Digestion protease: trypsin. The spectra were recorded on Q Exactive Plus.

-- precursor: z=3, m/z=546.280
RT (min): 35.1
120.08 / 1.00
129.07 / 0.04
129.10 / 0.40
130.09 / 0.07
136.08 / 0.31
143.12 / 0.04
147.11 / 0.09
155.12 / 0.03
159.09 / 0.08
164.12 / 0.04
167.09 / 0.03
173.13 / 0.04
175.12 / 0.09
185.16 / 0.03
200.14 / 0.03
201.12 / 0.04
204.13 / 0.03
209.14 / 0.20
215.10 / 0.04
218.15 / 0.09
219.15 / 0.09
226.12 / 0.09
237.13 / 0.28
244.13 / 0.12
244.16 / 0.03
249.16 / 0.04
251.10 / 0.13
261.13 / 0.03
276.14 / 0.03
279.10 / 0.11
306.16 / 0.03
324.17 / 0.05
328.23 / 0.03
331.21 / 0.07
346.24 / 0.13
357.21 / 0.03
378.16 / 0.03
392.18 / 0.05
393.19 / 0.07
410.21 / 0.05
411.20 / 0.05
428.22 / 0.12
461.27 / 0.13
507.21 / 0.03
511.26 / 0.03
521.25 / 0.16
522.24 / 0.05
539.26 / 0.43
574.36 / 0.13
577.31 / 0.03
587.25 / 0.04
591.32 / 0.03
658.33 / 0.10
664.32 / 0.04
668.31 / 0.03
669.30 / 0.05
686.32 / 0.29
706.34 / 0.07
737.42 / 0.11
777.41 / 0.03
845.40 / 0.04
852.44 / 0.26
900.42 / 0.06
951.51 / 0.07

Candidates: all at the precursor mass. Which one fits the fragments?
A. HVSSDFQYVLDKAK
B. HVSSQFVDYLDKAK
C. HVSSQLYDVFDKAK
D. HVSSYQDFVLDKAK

HVSSQFVDYLDKAK (B). Series b and y, matched ions: 8 for A, 14 for B, 8 for C and 8 for D.

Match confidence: 90%
Peak labels:
F immonium	120.08
y1-H2O	129.10
y1-NH3	130.09
Y immonium	136.08
y1	147.11
y2-H2O	200.14
y2-NH3	201.12
a2	209.14
VD internal	215.10
y2	218.15
b2	237.13
DK internal	244.13
DY-CO internal	251.10
b5-H2O^2+	261.13
DY internal	279.10
b3-H2O	306.16
b3	324.17
y3-H2O	328.23
y3	346.24
LDK internal	357.21
VDY internal	378.16
DYL internal	392.18
b4-H2O	393.19
b4	411.20
y4	461.27
DYLD internal	507.21
a5	511.26
b5-H2O	521.25
b5	539.26
y5	574.36
a6	658.33
b6-H2O	668.31
b6-NH3	669.30
b6	686.32
y6	737.42
y7	852.44
b8	900.42
y8	951.51